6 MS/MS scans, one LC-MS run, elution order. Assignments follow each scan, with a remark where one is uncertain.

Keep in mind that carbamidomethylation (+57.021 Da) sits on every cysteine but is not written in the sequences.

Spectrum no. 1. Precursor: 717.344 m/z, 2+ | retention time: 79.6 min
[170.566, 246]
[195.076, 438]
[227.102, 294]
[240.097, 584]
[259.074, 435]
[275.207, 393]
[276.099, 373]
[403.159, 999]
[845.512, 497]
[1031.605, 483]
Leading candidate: not identified

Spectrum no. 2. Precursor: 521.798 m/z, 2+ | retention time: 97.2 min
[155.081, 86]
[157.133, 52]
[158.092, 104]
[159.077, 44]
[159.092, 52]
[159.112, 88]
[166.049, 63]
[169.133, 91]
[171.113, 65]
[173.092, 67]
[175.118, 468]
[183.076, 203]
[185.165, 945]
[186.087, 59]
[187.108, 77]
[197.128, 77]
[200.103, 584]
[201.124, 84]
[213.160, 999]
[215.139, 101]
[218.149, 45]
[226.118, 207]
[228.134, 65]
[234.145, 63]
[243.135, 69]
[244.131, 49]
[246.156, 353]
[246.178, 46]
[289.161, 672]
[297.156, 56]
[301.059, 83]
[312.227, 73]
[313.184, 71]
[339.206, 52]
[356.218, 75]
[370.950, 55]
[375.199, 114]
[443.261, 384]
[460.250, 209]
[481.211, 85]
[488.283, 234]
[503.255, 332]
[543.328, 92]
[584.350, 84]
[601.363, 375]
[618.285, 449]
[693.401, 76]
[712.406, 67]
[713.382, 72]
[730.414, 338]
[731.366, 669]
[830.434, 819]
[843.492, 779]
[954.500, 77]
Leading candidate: AQLELIEAR
Conf.: 98%
Fragment annotation: 843.492 is y7 | 200.103 is b2 | 175.118 is y1 | 601.363 is y5 | 246.156 is y2 | 730.414 is y6 | 488.283 is y4 | 183.076 is b2-NH3 | 375.199 is y3 | 158.092 is y1-NH3 | 356.218 is internal-LEL | 713.382 is y6-NH3 | 313.184 is b3 | 712.406 is y6-H2O
Another precursor seems to contribute: VLVLDVDNR, 2+, precursor 521.80. Ions: 213.160 is b2 | 289.161 is y2 | 312.227 is b3 | 503.255 is y4 | 618.285 is y5 | 731.366 is y6 | 830.434 is y7

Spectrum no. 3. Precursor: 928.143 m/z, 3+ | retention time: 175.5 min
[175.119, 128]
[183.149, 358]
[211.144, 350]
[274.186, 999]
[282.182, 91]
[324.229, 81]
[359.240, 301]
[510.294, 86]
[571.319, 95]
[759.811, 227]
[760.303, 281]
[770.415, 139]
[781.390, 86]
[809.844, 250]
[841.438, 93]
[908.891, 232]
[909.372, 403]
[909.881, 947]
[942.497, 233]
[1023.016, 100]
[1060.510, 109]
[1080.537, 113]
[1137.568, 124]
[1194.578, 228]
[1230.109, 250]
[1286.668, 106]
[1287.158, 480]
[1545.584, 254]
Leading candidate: no reliable match

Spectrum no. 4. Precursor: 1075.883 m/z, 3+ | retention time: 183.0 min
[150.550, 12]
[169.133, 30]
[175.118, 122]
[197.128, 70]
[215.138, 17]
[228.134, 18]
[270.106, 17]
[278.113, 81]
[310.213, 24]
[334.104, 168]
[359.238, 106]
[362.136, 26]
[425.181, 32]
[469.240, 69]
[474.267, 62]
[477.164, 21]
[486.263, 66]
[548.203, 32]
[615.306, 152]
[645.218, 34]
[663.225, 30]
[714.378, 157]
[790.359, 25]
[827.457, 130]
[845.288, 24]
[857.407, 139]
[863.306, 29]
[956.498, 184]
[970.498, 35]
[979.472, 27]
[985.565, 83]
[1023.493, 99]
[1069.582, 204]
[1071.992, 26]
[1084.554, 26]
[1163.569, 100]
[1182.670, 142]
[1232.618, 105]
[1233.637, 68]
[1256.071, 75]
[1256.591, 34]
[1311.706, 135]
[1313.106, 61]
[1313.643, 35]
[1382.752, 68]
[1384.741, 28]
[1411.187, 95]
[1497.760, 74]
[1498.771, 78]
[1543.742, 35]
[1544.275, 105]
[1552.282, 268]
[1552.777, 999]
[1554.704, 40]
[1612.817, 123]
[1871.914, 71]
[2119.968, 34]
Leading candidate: unknown

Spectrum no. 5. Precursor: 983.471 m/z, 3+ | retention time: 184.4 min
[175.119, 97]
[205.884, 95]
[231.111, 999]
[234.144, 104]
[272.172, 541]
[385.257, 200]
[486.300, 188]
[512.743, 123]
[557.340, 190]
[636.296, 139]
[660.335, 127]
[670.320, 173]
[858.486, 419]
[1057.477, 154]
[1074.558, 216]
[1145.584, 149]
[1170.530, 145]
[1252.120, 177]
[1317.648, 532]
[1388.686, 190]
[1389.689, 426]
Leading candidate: unknown

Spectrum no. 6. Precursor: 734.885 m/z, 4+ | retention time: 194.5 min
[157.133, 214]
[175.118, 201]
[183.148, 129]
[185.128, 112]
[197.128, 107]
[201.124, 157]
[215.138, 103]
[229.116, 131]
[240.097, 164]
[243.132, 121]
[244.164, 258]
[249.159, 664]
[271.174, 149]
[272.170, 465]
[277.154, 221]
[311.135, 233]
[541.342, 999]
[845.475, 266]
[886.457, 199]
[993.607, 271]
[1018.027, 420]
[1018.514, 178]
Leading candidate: IYEQALALGADVYHFHDPELIPVGLR
Conf.: 60%
Other contenders: other [40%]
Fragment annotation: 541.342 is y5 | 249.159 is a2 | 1018.027 is y18++ | 993.607 is y9 | 277.154 is b2 | 157.133 is internal-AL-CO | 175.118 is y1 | 271.174 is y5++ | 243.132 is internal-EL | 185.128 is internal-AL | 197.128 is internal-PV | 215.138 is internal-EL-CO

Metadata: The origin of the sample is Pseudomonas aeruginosa PAO1. Recorded for this sample: material: cells; medium: M9 minimal medium; time: 16 h (mid-log phase). Proteolysis was carried out with trypsin. The mass spectrometer used for acquisition was Q Exactive.